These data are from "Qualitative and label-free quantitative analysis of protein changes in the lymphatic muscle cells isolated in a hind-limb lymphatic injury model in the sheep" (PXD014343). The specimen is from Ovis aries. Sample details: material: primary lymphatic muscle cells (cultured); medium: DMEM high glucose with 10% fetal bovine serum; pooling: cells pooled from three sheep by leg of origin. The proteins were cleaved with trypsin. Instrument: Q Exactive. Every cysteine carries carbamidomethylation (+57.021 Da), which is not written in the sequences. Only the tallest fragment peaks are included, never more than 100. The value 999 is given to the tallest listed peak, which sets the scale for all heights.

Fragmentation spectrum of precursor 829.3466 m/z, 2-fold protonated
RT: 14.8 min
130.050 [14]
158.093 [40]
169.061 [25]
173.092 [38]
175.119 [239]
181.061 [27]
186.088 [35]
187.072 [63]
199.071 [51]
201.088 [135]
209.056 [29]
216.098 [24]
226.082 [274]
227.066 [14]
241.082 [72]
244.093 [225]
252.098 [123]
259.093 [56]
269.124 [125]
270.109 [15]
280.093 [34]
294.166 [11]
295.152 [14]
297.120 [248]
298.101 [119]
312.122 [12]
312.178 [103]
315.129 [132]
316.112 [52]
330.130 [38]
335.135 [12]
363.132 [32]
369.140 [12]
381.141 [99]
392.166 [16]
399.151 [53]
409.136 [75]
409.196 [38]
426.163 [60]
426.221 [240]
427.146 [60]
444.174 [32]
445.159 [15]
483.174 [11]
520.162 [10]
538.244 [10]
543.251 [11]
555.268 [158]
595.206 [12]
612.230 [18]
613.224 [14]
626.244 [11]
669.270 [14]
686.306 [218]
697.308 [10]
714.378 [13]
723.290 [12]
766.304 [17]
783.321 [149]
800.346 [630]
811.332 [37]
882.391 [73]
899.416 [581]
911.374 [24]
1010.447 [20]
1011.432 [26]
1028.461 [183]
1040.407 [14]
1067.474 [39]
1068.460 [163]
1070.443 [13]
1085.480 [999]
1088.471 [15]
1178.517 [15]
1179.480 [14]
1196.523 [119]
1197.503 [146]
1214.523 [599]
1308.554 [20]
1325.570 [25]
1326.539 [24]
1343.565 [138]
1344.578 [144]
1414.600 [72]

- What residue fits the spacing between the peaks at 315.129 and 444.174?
  The match is glutamate (E): gap 129.045, residue mass 129.043.

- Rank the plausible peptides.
  ENAEEGEVNMENHR
Chance of being right: 99%

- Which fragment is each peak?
  y_1-17 (158.09) | internal EG-18 (169.06) | internal AE-28 (173.09) | y_1 (175.12) | internal NA (186.09) | internal EG (187.07) | internal AE (201.09) | a_2 (216.10) | b_2-18 (226.08) | b_2-17 (227.07) | internal EE-18 (241.08) | b_2 (244.09) | internal EE (259.09) | y_2-18 (294.17) | y_2-17 (295.15) | b_3-18 (297.12) | b_3-17 (298.10) | internal AEE-18 (312.12) | y_2 (312.18) | b_3 (315.13) | internal EEG (316.11) | internal AEE (330.13) | y_3-17 (409.20) | b_4-18 (426.16) | y_3 (426.22) | b_4-17 (427.15) | b_4 (444.17) | internal EEGE (445.16) | y_4 (555.27) | b_6-18 (612.23) | y_5 (686.31) | y_6-17 (783.32) | y_6 (800.35) | y_7-17 (882.39) | y_7 (899.42) | y_8-18 (1010.45) | y_8-17 (1011.43) | y_8 (1028.46) | y_9-18 (1067.47) | y_9-17 (1068.46) | y_9 (1085.48) | y_10-18 (1196.52) | y_10-17 (1197.50) | y_10 (1214.52) | y_11-17 (1326.54) | y_11 (1343.57) | y_11 M+1 (1344.58) | y_12 (1414.60)

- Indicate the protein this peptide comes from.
  Uncharacterized protein (CD99, A0AC11E3S2), residues 211 to 224 (not unique: other genes encoding it, 1).

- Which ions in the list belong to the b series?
  b2, b3 and b4.

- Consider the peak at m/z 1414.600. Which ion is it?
  The peak at m/z 1414.600 belongs to y_12, i.e. the last 12 residues (AEEGEVNMENHR), charge 1+.

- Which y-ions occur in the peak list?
  y1, y2, y3, y4, y5, y6, y7, y8, y9, y10, y11 and y12.